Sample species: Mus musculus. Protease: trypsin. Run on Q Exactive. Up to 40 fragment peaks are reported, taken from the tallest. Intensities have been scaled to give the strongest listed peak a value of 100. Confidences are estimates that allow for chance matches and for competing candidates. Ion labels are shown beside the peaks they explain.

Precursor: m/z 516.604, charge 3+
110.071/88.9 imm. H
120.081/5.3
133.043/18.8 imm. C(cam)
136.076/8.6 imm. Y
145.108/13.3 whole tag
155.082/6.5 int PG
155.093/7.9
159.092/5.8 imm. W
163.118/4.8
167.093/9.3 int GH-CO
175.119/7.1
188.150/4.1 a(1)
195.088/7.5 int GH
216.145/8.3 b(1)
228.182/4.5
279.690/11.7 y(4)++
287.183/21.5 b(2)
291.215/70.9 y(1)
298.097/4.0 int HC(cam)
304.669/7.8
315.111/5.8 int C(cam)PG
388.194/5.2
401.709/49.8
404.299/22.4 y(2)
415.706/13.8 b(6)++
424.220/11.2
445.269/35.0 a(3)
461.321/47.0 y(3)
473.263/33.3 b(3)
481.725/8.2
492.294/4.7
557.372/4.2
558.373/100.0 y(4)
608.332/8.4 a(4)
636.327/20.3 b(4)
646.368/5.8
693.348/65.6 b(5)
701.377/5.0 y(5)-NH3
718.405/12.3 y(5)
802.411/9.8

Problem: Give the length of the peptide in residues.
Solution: A total of 11 residues.

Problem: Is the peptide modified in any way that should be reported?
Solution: Yes. What should be reported: an iTRAQ 4-plex tag on the N-terminus, carbamidomethylation on C7 and an iTRAQ 4-plex tag on K11.

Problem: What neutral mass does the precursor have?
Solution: (m/z − 1.00728) × 3 = 1546.790 Da.

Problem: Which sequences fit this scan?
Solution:
  (itraq4)-AAWYGHC(cam)PGLK(itraq4) - confident

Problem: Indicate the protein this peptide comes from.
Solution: Pyruvate dehydrogenase E1 component subunit beta, mitochondrial (Pdhb, Q9D051), residues 163 to 173.

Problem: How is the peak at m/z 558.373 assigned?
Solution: Assignment for m/z 558.373: y(4), i.e. the last 4 residues (PGLK), charge 1+.